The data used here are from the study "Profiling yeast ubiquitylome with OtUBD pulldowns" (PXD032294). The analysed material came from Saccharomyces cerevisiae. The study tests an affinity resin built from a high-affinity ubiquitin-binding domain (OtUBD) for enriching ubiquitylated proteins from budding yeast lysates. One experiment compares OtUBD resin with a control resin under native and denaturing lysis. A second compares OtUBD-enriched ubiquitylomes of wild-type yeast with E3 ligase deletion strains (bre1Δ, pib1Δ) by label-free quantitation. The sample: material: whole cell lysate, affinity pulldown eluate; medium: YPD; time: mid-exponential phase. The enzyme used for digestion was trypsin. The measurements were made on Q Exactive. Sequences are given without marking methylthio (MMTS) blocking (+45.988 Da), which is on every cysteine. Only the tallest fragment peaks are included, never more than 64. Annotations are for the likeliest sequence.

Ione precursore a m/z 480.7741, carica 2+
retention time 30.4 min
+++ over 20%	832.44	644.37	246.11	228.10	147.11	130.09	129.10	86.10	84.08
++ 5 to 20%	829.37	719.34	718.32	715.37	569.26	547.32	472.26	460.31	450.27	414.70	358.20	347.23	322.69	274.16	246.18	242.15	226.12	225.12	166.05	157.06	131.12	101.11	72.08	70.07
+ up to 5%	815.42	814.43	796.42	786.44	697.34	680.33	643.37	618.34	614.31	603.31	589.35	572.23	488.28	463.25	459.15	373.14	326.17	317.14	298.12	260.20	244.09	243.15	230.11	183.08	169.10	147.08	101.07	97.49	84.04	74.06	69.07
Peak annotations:
147.11 → y1 +K
246.18 → y2 +V
347.23 → y3 +T
460.31 → y4 +L
589.35 → y5 +E
832.44 → y7 +NE
243.15 → b2 +KN
614.31 → b5 +EEL
814.43 → b7 +TV
129.10 → y1-H2O
130.09 → y1-NH3
815.42 → y7-NH3
226.12 → b2-NH3
796.42 → b7-H2O
101.11 → a1
472.26 → precursor-NH3++
373.14 → int NEE
72.08 → V immonium
74.06 → T immonium
84.04 → E-H2O immonium
84.08 → K-NH3 immonium
86.10 → L/I immonium
Hits:
#1 KNEELTVK, 0.90
Monoisotopic mass: 959.5288 Da
Error: +5.1 ppm
Share of listed intensity explained: 55%
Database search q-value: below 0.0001
Source protein: Tropomyosin-1 (TPM1, P17536)
Organism: Saccharomyces cerevisiae
Order taken from the database: none